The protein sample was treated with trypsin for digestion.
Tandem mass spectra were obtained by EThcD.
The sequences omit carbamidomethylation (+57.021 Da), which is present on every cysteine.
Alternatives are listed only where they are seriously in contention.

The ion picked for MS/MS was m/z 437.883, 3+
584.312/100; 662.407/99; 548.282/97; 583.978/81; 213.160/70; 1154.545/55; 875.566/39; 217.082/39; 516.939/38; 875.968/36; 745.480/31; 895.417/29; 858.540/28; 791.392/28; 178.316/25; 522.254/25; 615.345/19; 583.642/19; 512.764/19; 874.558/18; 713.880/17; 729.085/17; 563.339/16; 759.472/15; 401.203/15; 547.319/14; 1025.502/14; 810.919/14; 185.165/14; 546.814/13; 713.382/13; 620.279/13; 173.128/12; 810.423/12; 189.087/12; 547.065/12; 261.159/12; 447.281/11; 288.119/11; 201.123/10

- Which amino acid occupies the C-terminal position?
  R, arginine.

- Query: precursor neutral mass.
  It comes to 1310.627 Da, via (m/z − 1.00728) × 3.

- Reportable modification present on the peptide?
  Negative.

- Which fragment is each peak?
  m/z 512.764: y8(2+)
m/z 548.282: y9(2+) +A
m/z 522.254: z4
m/z 895.417: z7 +EPF
m/z 217.082: b2 +SE
m/z 288.119: b3 +A
m/z 401.203: b4 +L
m/z 791.392: c7
m/z 1025.502: c9 +HP
m/z 1154.545: c10 +E
m/z 189.087: a2

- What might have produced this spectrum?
  SEALEPFHPER
Match confidence: 99%

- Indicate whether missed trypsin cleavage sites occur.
  Zero missed sites.